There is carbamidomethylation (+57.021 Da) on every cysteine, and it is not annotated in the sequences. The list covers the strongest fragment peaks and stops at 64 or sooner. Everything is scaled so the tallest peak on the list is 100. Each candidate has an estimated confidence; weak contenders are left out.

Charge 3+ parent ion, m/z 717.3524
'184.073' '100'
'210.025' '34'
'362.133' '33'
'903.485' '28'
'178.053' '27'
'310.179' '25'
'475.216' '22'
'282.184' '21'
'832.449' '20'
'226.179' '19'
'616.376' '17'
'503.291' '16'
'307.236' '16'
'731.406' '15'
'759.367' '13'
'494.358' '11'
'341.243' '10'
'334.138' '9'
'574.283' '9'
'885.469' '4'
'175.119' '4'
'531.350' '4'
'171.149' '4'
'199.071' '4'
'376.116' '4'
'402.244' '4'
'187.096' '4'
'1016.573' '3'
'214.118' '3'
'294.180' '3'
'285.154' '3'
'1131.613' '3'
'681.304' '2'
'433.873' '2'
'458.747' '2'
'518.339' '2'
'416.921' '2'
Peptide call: TN(-nh3)YIVNAMEDIATDITLNR
Reliability: likely, 75%
Measured neutral mass: 2149.035 Da
Annotation: y1 175.12; y3 402.24; y4 503.29; y5 616.38; y6 731.41; y7 832.45; y8 903.49; y9 1016.57; y10 1131.61; b2 199.07; b3 362.13; b4 475.22; b5 574.28; b7 759.37; y8-H2O 885.47; a3 334.14; internal VN 214.12; internal VNA 285.15; internal MED 376.12

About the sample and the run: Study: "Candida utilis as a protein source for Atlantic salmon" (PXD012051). Source species: Salmo salar. Conditions of this sample: material: blood plasma. Digestion enzyme: trypsin. The mass spectrometer used for acquisition was Q Exactive.